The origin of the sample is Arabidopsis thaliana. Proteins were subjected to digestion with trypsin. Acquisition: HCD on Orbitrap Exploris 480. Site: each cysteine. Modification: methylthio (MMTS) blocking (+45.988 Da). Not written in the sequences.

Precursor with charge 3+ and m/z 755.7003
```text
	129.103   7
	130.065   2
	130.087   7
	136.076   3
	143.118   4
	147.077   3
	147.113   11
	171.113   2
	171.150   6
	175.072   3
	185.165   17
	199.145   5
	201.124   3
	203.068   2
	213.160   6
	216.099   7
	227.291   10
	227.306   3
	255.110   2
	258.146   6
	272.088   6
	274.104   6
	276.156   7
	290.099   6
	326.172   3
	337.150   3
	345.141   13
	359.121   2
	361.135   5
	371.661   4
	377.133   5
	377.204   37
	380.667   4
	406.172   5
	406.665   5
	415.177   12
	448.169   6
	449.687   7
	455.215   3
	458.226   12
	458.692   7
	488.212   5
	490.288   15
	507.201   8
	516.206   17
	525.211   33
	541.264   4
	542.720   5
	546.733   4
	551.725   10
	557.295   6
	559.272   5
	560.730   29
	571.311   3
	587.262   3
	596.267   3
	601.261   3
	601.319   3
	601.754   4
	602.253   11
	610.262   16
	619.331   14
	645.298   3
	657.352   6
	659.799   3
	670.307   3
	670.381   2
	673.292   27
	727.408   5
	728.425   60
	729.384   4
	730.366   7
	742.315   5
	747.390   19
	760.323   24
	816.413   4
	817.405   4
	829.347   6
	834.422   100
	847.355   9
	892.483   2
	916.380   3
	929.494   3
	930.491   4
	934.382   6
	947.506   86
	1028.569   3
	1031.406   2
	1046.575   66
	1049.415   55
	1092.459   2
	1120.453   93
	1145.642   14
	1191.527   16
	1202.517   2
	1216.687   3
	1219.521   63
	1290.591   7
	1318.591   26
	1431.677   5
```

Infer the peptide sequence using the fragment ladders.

Precursor (3+) at m/z 755.7003: neutral mass 2264.079 Da.

y ladder as read from the C-terminus, with water plus a proton (19.018) as the base:
y1 147.113: +128.095 = K
y2 276.156: +129.043 = E
y3 377.204: +101.048 = T
y4 490.288: +113.084 = L/I
y5 619.331: +129.043 = E
y6 747.390: +128.059 = Q
y7 834.422: +87.032 = S
y8 947.506: +113.084 = L/I
y9 1046.575: +99.069 = V
y10 1145.642: +99.067 = V
y11 1216.687: +71.045 = A
The gap from the last y ion to the whole peptide (MH+) is 1048.40, which corresponds to a gap (residues unknown)

The b series goes from the N-terminus, and its starting value is a proton (1.007):
b ion 488.212: +487.205 = a gap (residues unknown)
b ion 602.253: +114.041 = N
b ion 673.292: +71.039 = A
b ion 760.323: +87.031 = S
b ion 847.355: +87.032 = S
b ion 934.382: +87.027 = S
b ion 1049.415: +115.033 = D
b ion 1120.453: +71.038 = A
b ion 1219.521: +99.068 = V
b ion 1318.591: +99.070 = V
b ion 1431.677: +113.086 = L/I

That gives [487.205]NASSSDAVVLSQELTEK; these steps do not settle the rest. L is written for L/I.

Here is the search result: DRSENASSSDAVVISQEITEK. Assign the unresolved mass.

- DRSE: calculated 487.203, observed 487.205
The whole peptide comes to 2264.077 Da, against 2264.079 measured.

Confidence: very strong, 99%
Peaks accounted for: 129.103 y1-H2O; 130.087 y1-NH3; 143.118 AV-CO internal; 147.077 SS-CO internal; 147.113 y1; 171.113 AV internal; 171.150 VV-CO internal; 175.072 SS internal; 185.165 VI-CO internal; 199.145 VV internal; 201.124 IS internal; 203.068 SD internal; 213.160 VI internal; 216.099 SQ internal; 255.110 b2-NH3; 258.146 y2-H2O; 272.088 SSD-H2O internal; 274.104 SDA internal; 276.156 y2; 290.099 SSD internal; 337.150 b6²⁺; 345.141 SQE internal; 361.135 SSDA internal; 371.661 b7-H2O²⁺; 377.133 SSSD internal; 377.204 y3; 380.667 b7²⁺; 415.177 b8-H2O²⁺; 458.226 ISQE internal; 458.692 b9-H2O²⁺; 488.212 b4; 490.288 y4; 516.206 b10-H2O²⁺; 525.211 b10²⁺; 551.725 b11-H2O²⁺; 560.730 b11²⁺; 601.261 b12-H2O²⁺; 601.319 y5-H2O; 601.754 b12-NH3²⁺; 602.253 b5; 610.262 b12²⁺; 619.331 y5; 645.298 a6; 657.352 y12-H2O²⁺; 659.799 b13²⁺; 673.292 b6; 729.384 y6-H2O; 730.366 y6-NH3; 742.315 b7-H2O; 747.390 y6; 760.323 b7; 816.413 y7-H2O; 829.347 b8-H2O; 834.422 y7; 847.355 b8; 916.380 b9-H2O; 929.494 y8-H2O; 930.491 y8-H2O iso1; 934.382 b9; 947.506 y8; 1028.569 y9-H2O; 1031.406 b10-H2O; 1046.575 y9; 1049.415 b10; 1092.459 a11; 1120.453 b11; 1145.642 y10; 1191.527 a12; 1216.687 y11; 1219.521 b12; 1290.591 a13; 1318.591 b13; 1431.677 b14